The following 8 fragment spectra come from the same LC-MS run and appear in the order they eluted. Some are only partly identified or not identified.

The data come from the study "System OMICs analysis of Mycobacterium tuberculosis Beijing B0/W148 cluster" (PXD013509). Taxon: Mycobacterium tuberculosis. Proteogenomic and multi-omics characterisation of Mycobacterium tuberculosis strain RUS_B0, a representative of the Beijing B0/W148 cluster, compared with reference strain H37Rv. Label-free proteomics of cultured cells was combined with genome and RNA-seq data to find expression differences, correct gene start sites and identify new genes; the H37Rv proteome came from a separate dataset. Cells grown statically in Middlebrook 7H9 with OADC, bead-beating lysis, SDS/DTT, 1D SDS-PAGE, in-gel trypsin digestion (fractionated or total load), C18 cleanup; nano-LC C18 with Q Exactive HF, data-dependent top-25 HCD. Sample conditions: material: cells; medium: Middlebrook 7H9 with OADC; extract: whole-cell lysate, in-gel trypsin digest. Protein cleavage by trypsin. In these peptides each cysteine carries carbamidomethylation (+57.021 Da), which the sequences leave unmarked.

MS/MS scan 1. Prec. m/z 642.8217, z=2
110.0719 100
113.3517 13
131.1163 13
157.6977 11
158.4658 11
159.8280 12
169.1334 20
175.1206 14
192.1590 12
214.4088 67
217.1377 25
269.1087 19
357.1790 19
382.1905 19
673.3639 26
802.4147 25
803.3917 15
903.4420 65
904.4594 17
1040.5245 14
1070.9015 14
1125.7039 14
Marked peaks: y1 +R at 175.1206, y7 at 673.3639, y8 +E at 802.4147, y9 +T at 903.4420, y10 +H at 1040.5245, b3 +LMH at 382.1905, a2 at 217.1377, internal-MH at 269.1087, immonium H at 110.0719
Top candidate: LMHTEGEIAGAR (strong, 90%)
Share of listed intensity explained: 56% | Cleavages seen: 5 of 11 | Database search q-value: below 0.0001 | Protein's organism: Mycobacterium tuberculosis

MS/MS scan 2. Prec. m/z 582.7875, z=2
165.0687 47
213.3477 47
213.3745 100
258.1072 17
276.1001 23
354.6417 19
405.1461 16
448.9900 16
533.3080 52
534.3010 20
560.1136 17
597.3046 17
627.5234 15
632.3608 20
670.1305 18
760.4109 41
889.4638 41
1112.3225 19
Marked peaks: y5 at 533.3080, y6 +V at 632.3608, y8 +EQ at 889.4638, b2 +M[Oxidation]Q at 276.1001, b3 +E at 405.1461
Top candidate: M[Oxidation]QEQVSASLR (strong, 90%)
Share of listed intensity explained: 28% | Cleavages seen: 4 of 9 | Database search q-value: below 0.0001 | Protein's organism: Mycobacterium tuberculosis

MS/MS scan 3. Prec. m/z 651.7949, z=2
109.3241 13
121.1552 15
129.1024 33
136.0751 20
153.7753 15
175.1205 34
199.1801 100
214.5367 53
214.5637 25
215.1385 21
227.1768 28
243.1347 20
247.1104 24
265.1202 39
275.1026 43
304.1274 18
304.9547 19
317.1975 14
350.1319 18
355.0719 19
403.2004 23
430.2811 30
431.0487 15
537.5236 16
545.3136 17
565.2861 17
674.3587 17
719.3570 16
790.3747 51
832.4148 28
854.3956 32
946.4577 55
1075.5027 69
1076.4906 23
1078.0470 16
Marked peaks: y1 +R at 175.1205, y5 at 565.2861, y8 +AAM[Oxidation] at 854.3956, b3 +EYG at 350.1319, b2-H2O at 275.1026, a2 at 265.1202, immonium Y at 136.0751
Top candidate: EYGVAAM[Oxidation]MTSAR (moderate, 80%); EYGVAAMM[Oxidation]TSAR (very weak, 5%)
The fragments leave the site open.
Protein's organism: Mycobacterium tuberculosis

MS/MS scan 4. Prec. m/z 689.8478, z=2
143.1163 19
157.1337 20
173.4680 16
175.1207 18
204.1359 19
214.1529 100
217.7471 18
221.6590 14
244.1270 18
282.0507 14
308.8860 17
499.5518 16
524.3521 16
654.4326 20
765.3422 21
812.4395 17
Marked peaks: y2 +GK at 204.1359, y7 at 765.3422, b2 +KD at 244.1270
Top candidate: KDSIAVISMDDGK (strong, 90%)
Share of listed intensity explained: 16% | Cleavages seen: 3 of 12 | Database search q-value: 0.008 | Protein's organism: Mycobacterium tuberculosis

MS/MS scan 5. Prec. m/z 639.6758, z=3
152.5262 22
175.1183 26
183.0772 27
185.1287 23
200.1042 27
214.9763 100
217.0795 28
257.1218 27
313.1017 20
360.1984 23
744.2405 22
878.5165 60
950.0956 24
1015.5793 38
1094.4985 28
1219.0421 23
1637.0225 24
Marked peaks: y1 +R at 175.1183, y8 at 878.5165, y9 +H at 1015.5793, b2 +AQ at 200.1042, b3 +G at 257.1218, b2-NH3 at 183.0772
Top candidate: AQGACTITVHPLLGSHVR (strong, 90%)
Share of listed intensity explained: 38% | Cleavages seen: 5 of 17 | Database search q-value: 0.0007 | Protein's organism: Mycobacterium tuberculosis

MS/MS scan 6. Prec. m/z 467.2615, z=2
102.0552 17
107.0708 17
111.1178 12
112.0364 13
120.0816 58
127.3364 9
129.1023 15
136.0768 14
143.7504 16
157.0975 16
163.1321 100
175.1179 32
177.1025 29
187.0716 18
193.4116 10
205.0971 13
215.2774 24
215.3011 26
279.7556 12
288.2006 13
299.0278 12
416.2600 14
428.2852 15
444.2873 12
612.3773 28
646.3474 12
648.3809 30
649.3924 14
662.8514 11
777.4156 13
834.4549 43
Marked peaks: y1 +R at 175.1179, y2 +L at 288.2006, y4 +VG at 444.2873, y6 +GF at 648.3809, y7 +E at 777.4156, y8 +G at 834.4549, b2 +VG at 157.0975, a2 at 129.1023, immonium E at 102.0552, immonium F at 120.0816
Top candidate: VGEGFVGLR (very strong, 99%)
Share of listed intensity explained: 37% | Cleavages seen: 6 of 8 | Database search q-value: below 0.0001

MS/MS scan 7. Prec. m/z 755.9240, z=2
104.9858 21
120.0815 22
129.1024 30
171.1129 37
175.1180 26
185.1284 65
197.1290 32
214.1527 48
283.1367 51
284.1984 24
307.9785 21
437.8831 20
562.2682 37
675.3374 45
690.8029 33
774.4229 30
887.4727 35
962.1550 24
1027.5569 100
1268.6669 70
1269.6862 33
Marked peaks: y1 +R at 175.1180, y5 at 562.2682, y10 at 1027.5569, b2 +IA at 185.1284, b3 +V at 284.1984
Top candidate: IAVAEPVAVVGIGCR (strong, 90%)
Share of listed intensity explained: 31% | Cleavages seen: 5 of 14 | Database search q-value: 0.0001 | Protein's organism: Mycobacterium tuberculosis

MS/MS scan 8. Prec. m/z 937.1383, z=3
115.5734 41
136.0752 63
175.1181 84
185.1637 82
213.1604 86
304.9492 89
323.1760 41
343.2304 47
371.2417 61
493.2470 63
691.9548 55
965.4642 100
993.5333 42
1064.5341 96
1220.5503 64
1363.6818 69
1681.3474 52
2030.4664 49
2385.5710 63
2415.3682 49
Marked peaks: y1 +R at 175.1181, y4 +FGN at 493.2470, y8 at 965.4642, y9 +V at 1064.5341, y13 at 1363.6818, b2 +IV at 213.1604, a2 at 185.1637
Top candidate: IVAAAANAGHWAELAGGGQVTEEIFGNR (weak, 60%)